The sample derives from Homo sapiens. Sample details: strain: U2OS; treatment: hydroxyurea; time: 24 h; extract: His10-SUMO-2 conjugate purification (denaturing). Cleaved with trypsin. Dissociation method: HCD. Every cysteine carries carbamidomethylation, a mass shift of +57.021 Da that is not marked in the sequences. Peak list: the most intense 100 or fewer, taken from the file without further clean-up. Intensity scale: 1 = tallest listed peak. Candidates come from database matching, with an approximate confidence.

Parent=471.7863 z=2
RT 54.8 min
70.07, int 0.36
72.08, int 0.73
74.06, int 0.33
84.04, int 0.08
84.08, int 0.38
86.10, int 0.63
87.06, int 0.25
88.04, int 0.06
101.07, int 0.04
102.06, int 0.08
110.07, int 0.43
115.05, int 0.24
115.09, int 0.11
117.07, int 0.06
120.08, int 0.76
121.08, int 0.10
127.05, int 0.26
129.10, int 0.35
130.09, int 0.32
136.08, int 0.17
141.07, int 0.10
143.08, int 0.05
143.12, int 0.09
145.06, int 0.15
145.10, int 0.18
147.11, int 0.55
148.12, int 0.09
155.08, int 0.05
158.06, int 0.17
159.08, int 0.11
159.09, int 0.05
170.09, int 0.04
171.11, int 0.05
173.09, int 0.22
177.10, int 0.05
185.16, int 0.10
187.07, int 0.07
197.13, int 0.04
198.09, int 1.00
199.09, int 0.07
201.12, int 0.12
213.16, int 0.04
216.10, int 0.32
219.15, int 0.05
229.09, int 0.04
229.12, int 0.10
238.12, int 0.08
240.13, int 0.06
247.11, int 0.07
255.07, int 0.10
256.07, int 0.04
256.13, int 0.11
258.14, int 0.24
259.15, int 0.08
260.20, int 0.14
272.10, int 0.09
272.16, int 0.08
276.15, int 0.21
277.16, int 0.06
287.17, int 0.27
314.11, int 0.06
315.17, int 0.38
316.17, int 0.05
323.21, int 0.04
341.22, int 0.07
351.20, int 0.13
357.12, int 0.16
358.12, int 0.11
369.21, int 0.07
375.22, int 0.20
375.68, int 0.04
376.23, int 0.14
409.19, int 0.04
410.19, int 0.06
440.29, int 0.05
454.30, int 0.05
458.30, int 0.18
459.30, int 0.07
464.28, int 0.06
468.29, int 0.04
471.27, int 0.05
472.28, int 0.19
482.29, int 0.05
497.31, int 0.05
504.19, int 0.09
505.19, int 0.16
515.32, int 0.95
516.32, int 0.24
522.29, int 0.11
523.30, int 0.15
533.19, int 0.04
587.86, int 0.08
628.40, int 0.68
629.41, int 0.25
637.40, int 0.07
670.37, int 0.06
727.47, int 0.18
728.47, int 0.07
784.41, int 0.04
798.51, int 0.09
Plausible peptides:
1. (+43.01)-TAVLGPTLK (prob. 99%)
PTMs: carbamylation on the N-terminus; Mass error: +3.7 ppm; Bond coverage: 7 of 8; Protein match: Zinc finger protein 518A (ZNF518A, Q6AHZ1); Protein's organism: Homo sapiens; Neutral mass: 941.558 Da; Order taken from the database: P6-T7
Explained peaks: [(70.07, "imm(P)"), (72.08, "imm(V)"), (74.06, "imm(T)"), (84.08, "imm(K-NH3)"), (86.10, "imm(L/I)"), (117.07, "a1"), (129.10, "y1-H2O"), (130.09, "y1-NH3"), (143.12, "int. AV-CO"), (145.06, "b1"), (147.11, "y1"), (148.12, "y1 iso1"), (155.08, "int. GP"), (171.11, "int. AV"), (185.16, "int. VL-CO"), (198.09, "b2-H2O"), (199.09, "b2-H2O iso1"), (213.16, "int. VL"), (216.10, "b2"), (238.12, "int. GPT-H2O"), (256.13, "int. GPT"), (260.20, "y2"), (287.17, "a3"), (315.17, "b3"), (316.17, "b3 iso1"), (341.22, "int. AVLG"), (369.21, "int. LGPT"), (440.29, "y4-H2O"), (458.30, "y4"), (459.30, "y4 iso1"), (497.31, "y5-H2O"), (515.32, "y5"), (516.32, "y5 iso1"), (628.40, "y6"), (629.41, "y6 iso1"), (727.47, "y7"), (728.47, "y7 iso1"), (798.51, "y8")]